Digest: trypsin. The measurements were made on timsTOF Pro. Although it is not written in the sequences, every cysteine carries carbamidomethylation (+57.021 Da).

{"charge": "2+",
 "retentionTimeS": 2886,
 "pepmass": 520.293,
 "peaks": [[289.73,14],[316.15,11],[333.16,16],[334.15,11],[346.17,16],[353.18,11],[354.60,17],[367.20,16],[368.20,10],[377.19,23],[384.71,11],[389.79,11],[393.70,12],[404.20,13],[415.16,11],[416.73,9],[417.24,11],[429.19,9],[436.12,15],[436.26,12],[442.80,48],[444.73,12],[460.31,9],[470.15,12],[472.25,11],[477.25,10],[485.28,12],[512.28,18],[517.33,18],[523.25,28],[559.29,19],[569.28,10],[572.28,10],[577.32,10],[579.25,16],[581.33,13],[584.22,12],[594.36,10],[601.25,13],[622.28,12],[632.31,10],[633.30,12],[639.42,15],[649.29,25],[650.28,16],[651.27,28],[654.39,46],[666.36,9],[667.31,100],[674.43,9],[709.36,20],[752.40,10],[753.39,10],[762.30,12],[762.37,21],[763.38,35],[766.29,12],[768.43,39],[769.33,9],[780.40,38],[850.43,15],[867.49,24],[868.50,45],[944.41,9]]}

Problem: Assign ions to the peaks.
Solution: 667.31 -> b7 | 654.39 -> y6 | 768.43 -> y7 | 780.40 -> b8 | 763.38 -> b8-NH3 | 523.25 -> b5 | 649.29 -> b7-H2O | 867.49 -> y8 | 762.37 -> b8-H2O | 517.33 -> y5 | 650.28 -> b7-NH3 | 384.71 -> y7²⁺ | 460.31 -> y4

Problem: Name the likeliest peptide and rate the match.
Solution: ATVNHGSIIK
Match probability: 99%

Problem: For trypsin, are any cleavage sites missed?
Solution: None.

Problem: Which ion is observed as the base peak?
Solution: mz=667.31; ion=b7; description=the first 7 residues (ATVNHGS), charge 1+

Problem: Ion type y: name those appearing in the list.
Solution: y4, y5, y6, y7 and y8.

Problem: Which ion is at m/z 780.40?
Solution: m/z 780.40 is due to b8, that is, the first 8 residues (ATVNHGSI), charge 1+.